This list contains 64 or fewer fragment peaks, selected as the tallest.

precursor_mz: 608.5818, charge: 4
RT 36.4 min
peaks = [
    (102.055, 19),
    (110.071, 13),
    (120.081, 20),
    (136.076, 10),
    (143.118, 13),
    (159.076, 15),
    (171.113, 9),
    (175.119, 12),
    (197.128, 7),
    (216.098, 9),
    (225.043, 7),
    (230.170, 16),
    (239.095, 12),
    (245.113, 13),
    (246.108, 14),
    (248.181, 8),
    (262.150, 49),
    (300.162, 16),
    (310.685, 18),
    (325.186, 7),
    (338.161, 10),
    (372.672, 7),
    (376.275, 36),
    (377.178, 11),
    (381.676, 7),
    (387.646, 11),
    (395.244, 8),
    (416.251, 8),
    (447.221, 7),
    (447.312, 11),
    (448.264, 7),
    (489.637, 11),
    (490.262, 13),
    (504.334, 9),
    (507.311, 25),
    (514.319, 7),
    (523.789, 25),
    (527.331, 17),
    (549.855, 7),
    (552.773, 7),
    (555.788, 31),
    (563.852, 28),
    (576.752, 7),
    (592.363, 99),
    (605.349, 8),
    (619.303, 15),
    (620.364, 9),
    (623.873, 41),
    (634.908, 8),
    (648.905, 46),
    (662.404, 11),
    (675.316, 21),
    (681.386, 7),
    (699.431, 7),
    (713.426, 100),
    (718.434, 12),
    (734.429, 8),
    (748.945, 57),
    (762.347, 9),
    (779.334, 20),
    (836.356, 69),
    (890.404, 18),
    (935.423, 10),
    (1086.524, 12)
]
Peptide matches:
* [TMT6plex]-K[TMT6plex]PNSAGIGLEAVGC[Carbamidomethyl]ELDSR (99%)
Chemical formula: C97[13C]8H177N27[15N]2O34S | Error: +1.6 ppm | Explained intensity: 54% | Bond coverage: 13 of 18 | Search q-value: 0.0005 | Measured neutral mass: 2430.298 Da | Residues whose order the peaks leave open: K1-G6
What each peak is:
175.119 y1
262.150 y2
377.178 y3
490.262 y4
619.303 y5
779.334 y6
836.356 y7
935.423 y8
507.311 b6^2
563.852 b7^2
592.363 b8^2
648.905 b9^2
713.426 b10^2
748.945 b11^2
143.118 internal GI-28
159.076 internal SA
171.113 internal GI
216.098 internal SAG
102.055 Imm-E
230.170 whole tag

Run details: The biological source of the sample is Oceanidesulfovibrio marinus. Cleaved with trypsin. Acquisition details: instrument Q Exactive Plus, fragmentation HCD.